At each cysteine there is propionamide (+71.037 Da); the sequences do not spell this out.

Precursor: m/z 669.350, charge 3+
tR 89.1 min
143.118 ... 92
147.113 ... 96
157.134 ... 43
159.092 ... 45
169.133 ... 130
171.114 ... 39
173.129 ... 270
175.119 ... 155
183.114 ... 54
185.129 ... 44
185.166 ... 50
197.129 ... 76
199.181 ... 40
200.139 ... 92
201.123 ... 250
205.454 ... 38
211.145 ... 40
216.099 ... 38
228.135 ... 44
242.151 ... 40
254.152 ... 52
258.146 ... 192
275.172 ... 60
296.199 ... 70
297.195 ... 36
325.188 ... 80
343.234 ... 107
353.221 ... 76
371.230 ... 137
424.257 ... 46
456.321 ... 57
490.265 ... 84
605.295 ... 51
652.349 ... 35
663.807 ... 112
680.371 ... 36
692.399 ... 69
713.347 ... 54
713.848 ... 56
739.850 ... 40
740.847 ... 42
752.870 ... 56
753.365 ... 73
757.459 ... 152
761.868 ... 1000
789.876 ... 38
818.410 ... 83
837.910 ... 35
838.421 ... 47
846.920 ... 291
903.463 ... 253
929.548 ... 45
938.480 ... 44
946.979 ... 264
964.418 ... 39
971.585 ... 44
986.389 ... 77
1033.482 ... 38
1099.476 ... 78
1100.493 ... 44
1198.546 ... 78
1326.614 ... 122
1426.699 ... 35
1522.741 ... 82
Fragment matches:
143.118 int. LG-CO
147.113 y1
169.133 int. PV-CO
171.114 int. LG
173.129 a2
183.114 b2-H2O
197.129 int. PV
200.139 y2-H2O
201.123 b2
211.145 int. LP
216.099 int. NT
228.135 int. IN
254.152 int. PVG
258.146 y3-NH3
275.172 y3
296.199 b3-H2O
325.188 int. PVGA
343.234 a4
353.221 b4-H2O
371.230 b4
424.257 int. PVGAV
490.265 y5
663.807 y13 2+
713.347 y14 2+
713.848 y14 2+ M+1
752.870 y15-H2O 2+
753.365 y15-NH3 2+
761.868 y15 2+
818.410 y16 2+
837.910 y17-H2O 2+
838.421 y17-NH3 2+
846.920 y17 2+
903.463 y18 2+
938.480 y19-NH3 2+
946.979 y19 2+
986.389 y9
1099.476 y10
1198.546 y11
1326.614 y13
1522.741 y15
Match: ISLGLPVGAVINCADNTGAK + a sodium ion in place of a proton (+21.982 Da) (site open) (prob. 0.90)
Protein's organism: Homo sapiens

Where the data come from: The sample derives from Homo sapiens. Sample details: material: anti-Flag immunoprecipitate from whole-cell lysate; extract: Flag affinity pull-down, SDS-PAGE gel bands. Enzymatic digestion was performed using trypsin. Note that the data were acquired on Q Exactive HF with HCD fragmentation.